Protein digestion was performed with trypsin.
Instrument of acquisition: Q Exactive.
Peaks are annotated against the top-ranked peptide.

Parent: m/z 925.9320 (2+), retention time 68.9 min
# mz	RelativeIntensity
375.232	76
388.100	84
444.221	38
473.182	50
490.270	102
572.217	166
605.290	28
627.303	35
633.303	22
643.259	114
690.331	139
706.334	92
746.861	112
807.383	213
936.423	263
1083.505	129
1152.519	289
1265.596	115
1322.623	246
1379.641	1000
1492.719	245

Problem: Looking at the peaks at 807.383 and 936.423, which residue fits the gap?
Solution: The gap comes to 129.040. The residue that fits is glutamate (E), residue mass 129.043.

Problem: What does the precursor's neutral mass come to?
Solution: Evaluating 2 × (m/z − 1.00728) gives 1849.849 Da.

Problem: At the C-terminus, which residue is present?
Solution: Arginine, R.

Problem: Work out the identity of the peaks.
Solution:
m/z 375.232: y3 +SLR
m/z 490.270: y4 +D
m/z 605.290: y5 +D
m/z 706.334: y6 +T
m/z 807.383: y7 +T
m/z 936.423: y8 +E
m/z 1083.505: y9 +F
m/z 1152.519: y10-98
m/z 1265.596: y11-98
m/z 633.303: y11-98^2
m/z 1322.623: y12-98
m/z 1379.641: y13-98
m/z 690.331: y13-98^2
m/z 1492.719: y14-98
m/z 746.861: y14-98^2

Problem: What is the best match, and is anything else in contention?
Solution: LFIGGLS[Phospho]FETTDDSLR - confident

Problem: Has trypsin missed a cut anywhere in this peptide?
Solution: None were missed.